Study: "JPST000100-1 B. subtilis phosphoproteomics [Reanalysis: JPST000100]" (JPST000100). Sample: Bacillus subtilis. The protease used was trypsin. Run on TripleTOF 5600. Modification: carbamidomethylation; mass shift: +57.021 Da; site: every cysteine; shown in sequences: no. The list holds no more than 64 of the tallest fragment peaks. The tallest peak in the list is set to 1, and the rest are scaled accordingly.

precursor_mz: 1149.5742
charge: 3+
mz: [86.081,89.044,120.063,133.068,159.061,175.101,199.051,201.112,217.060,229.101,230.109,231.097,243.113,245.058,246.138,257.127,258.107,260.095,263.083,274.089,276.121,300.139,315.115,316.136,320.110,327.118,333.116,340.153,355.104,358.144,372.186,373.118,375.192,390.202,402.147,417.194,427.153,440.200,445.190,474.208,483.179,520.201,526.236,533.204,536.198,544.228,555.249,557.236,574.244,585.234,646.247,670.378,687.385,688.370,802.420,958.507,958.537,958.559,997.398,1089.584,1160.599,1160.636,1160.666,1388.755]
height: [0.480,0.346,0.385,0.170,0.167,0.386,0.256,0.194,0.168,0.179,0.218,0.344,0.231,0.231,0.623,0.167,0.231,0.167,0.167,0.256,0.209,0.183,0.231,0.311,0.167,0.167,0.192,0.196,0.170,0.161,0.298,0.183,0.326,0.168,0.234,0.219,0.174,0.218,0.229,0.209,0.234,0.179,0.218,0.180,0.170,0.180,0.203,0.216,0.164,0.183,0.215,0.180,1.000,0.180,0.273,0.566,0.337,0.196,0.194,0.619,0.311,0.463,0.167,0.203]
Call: YGFDAETCAVLTSIDEQSADIAMGVDKALEAR
Confidence: 60%
Other contenders: something unlisted, probability 40%
Measured neutral mass: 3445.701 Da
Fragment ions:
375.192 y3
802.420 y7
958.537 y9
1089.584 y10
1160.599 y11
483.179 b4
670.378 y6-NH3